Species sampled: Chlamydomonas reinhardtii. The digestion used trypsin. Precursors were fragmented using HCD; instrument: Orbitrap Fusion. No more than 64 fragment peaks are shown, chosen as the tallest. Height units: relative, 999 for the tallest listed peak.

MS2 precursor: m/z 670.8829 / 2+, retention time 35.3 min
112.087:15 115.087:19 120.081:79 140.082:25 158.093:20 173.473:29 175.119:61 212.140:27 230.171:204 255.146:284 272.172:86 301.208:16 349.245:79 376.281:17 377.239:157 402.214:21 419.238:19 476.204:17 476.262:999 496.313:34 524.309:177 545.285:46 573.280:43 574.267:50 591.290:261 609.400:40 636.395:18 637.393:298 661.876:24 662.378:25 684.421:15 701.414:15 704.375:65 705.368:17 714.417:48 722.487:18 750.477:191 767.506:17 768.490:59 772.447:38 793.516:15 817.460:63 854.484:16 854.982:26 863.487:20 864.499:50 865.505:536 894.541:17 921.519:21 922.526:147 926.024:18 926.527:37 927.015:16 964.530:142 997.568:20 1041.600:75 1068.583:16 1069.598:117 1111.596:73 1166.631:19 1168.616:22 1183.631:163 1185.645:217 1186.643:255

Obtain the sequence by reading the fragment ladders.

The precursor appears at m/z 670.8829 with charge 2+; its neutral mass is 1339.751 Da.

y ladder from the C-terminus, baseline water + proton = 19.018:
y1 175.119: +156.101 = R
y2 272.172: +97.053 = P
y3 419.238: +147.066 = F
y4 476.262: +57.024 = G
y5 591.290: +115.028 = D
y6 704.375: +113.085 = L/I
y7 817.460: +113.085 = L/I
y8 964.530: +147.070 = F
Subtracting the last y ion from MH+: 376.23 = F with the terminal +229.16

b series read N-terminus first; origin at a proton (1.007):
b1 377.239: +376.232 = F with the terminal +229.16
b2 524.309: +147.070 = F
b3 637.393: +113.084 = L/I
b4 750.477: +113.084 = L/I
b5 865.505: +115.028 = D
b6 922.526: +57.021 = G
b7 1069.598: +147.072 = F
Delta (MH+ - H2O - last b): 253.15 = a mass that would fit P + R

The peptide comes out as (tmt)-FFLIDGFPR, calculated mass 1339.749 Da. The mass differences alone cannot distinguish L from I.

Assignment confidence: confident, 99%
Peak identities: 175.119 is y1 +R; 272.172 is y2 +P; 419.238 is y3 +F; 476.262 is y4 +G; 591.290 is y5 +D; 704.375 is y6 +I; 817.460 is y7 +L; 964.530 is y8 +F; 377.239 is b1 +(tmt)-F; 524.309 is b2 +F; 637.393 is b3 +L; 750.477 is b4 +I; 865.505 is b5 +D; 922.526 is b6 +G; 1069.598 is b7 +F; 158.093 is y1-NH3; 255.146 is y2-NH3; 402.214 is y3-NH3; 573.280 is y5-H2O; 574.267 is y5-NH3; 349.245 is a1; 496.313 is a2; 609.400 is a3; 722.487 is a4; 1041.600 is a7; 661.876 is prec-H2O^2; 112.087 is imm(R-NH3); 120.081 is imm(F); 230.171 is cleaved tag; 662.378 is prec-H2O^2+i